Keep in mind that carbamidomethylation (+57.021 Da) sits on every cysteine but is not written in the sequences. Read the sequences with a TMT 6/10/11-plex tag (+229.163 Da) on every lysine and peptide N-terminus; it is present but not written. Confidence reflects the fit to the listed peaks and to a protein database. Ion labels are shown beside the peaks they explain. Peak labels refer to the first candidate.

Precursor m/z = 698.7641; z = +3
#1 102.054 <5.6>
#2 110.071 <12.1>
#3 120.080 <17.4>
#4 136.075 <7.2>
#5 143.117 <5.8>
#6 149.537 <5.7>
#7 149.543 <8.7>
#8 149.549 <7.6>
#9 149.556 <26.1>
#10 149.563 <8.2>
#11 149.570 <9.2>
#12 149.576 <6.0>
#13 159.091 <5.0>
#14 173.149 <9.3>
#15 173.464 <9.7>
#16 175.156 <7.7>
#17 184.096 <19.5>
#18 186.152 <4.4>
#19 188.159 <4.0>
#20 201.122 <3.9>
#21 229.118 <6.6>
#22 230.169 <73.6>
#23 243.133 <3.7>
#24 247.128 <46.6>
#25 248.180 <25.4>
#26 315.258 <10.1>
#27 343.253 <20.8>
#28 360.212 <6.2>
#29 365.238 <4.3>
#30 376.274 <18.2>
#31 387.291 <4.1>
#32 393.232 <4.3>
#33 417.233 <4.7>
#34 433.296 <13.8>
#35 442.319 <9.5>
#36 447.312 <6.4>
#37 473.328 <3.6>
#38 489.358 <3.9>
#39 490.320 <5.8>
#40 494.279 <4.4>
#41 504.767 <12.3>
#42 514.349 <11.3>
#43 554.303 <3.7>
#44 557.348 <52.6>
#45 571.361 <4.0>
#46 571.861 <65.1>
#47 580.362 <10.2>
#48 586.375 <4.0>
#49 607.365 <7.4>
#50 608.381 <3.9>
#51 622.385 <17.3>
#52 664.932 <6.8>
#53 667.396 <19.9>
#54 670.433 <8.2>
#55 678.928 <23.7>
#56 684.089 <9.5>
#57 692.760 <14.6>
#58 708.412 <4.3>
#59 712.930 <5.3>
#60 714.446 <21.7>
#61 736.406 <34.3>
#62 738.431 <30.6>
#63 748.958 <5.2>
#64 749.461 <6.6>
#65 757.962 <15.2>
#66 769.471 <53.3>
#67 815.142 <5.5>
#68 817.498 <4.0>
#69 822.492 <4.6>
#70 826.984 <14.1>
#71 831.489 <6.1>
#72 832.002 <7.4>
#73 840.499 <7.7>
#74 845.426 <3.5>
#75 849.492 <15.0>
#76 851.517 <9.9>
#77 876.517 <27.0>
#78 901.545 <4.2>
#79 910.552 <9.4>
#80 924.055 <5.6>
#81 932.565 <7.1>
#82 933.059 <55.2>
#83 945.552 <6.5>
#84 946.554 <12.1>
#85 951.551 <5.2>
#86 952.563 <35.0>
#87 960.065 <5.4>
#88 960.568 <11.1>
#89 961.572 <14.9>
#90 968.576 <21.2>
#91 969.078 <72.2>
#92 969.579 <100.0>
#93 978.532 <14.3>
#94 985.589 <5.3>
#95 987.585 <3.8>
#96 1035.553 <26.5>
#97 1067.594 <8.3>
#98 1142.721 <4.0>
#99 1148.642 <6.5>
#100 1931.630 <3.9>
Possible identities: no confident match
Neutral mass: 2093.270 Da

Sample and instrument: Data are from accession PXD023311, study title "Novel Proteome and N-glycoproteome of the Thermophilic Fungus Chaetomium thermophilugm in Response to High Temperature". Sample: Thermochaetoides thermophila. The sample: strain: CGMCC 3.17990; material: mycelium; medium: CCM medium; time: 3 days growth; temperature: 30, 50 and 55 °C mixed in one TMT set; fraction: 5. Peptides were produced with trypsin as the protease. The instrument was Q Exactive Plus, and the fragmentation method was HCD.